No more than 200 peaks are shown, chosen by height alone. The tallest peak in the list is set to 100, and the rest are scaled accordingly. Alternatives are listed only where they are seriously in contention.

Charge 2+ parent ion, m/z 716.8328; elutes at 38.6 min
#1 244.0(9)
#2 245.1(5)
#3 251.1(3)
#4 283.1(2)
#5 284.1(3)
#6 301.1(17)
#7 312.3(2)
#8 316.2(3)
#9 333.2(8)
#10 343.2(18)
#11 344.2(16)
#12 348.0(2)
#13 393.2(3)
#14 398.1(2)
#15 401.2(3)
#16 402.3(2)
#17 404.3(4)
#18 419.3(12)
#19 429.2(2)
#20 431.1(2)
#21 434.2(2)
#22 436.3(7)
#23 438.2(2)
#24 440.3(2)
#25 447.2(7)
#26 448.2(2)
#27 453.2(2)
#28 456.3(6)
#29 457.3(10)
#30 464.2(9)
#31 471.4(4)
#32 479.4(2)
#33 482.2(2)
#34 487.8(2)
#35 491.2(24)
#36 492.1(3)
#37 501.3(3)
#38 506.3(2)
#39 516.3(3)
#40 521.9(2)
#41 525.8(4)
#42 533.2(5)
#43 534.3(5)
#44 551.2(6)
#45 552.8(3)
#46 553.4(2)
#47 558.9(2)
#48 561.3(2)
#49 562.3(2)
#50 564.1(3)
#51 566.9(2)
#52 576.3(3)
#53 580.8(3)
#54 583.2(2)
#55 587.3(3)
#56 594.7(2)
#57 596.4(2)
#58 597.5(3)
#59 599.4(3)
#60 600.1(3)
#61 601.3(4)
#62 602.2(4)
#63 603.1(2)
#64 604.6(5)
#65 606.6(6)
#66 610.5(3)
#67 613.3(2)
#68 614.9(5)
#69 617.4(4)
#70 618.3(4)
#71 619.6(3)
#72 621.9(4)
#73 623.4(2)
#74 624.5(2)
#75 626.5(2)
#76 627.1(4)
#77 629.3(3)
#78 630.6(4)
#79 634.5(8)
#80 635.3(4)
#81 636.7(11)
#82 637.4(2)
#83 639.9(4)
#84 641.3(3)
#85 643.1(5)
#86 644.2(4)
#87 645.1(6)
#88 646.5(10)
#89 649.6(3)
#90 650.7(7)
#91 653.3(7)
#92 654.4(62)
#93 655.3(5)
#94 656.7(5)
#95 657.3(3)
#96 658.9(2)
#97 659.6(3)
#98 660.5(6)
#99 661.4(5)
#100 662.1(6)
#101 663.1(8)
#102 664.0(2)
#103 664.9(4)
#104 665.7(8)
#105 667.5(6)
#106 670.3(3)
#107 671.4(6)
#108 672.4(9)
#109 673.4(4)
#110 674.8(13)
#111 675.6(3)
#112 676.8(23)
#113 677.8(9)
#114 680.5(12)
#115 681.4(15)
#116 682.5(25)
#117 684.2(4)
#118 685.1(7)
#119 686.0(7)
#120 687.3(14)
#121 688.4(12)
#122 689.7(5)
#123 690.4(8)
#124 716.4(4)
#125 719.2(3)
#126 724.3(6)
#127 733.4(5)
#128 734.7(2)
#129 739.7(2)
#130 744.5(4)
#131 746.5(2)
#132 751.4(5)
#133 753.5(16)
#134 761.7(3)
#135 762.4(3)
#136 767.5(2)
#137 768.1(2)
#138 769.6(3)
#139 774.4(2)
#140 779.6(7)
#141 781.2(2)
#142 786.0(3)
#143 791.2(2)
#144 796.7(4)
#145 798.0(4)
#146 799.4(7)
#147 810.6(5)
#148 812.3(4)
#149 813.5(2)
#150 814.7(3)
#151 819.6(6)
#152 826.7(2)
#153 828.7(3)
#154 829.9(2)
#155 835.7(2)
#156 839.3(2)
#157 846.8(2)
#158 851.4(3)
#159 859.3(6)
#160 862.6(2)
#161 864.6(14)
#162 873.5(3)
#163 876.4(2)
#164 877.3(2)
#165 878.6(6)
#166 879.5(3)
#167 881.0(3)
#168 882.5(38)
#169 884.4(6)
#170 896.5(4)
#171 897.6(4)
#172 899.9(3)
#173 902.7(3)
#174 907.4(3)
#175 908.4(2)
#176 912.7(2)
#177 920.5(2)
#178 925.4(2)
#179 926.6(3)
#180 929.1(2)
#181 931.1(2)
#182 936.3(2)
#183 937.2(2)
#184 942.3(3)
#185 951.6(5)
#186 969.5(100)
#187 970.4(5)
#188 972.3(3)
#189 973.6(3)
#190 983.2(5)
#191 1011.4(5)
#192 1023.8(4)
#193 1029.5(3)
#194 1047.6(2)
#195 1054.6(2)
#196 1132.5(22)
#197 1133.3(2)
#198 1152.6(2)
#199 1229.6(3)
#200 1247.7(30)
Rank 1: ANDYST[+27.9949]VYSASVK (90%)
Formula: C62H93N15O24
Intensity explained: 36%
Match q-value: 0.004
Stretches of unproven order: S11-K13
Annotated peaks:
283.1: b3-H2O
284.1: b3-NH3
301.1: b3
333.2: y3
404.3: y4
447.2: b4-NH3
448.2: b4-NH3 13C
464.2: b4
491.2: y5
492.1: y5 13C
533.2: b5-H2O
551.2: b5
654.4: y6
655.3: y6 13C
672.4: y12-H2O++
681.4: y12++
753.5: y7
864.6: y8-H2O
882.5: y8
925.4: b8-NH3
969.5: y9
970.4: y9 13C
1011.4: b9-H2O
1029.5: b9
1132.5: y10
1229.6: y11-H2O
1247.7: y11

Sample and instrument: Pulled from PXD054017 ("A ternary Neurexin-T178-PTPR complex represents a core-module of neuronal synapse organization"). The study's record names Mus musculus and Rattus norvegicus. Sample conditions: material: brain membrane fraction; treatment: affinity purification with anti-NLGN3; method: Orbitrap Elite, CID top10. The protein sample was treated with trypsin for digestion. Which fragmentation method? CID. The fragment scans are low resolution (about ±0.5 m/z).